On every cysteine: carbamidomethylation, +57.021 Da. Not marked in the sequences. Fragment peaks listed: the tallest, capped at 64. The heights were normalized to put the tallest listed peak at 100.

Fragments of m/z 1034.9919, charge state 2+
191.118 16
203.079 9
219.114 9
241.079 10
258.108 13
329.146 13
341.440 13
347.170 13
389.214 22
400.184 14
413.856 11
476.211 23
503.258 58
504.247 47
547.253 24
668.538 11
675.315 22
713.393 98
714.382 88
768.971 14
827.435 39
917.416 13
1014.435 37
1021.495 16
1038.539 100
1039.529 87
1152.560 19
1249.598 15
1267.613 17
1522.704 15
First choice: AFQEAQQNNPNNPINNQK
Certainty: secure
Elemental formula: C86H133N29O31
Monoisotopic mass: 2067.9722 Da
Precursor error: -1.4 ppm
Explained intensity: 62%
Bonds covered: 11 of 17
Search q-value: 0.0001
Observed mass: 2067.969 Da
Stretches of unproven order: A1-F2, Q7-N8, P10-N11, P13-I14, N16-K18
Explained peaks: 191.118 = a2; 219.114 = b2; 258.108 = int. QE; 329.146 = int. QEA; 347.170 = b3; 389.214 = y3; 476.211 = b4; 503.258 = y4; 547.253 = b5; 675.315 = b6; 713.393 = y6; 827.435 = y7; 917.416 = b8; 1014.435 = b9-NH3; 1021.495 = y9-NH3; 1038.539 = y9; 1152.560 = y10; 1249.598 = y11-NH3

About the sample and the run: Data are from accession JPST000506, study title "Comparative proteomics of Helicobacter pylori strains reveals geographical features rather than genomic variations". Protease for the digest: trypsin.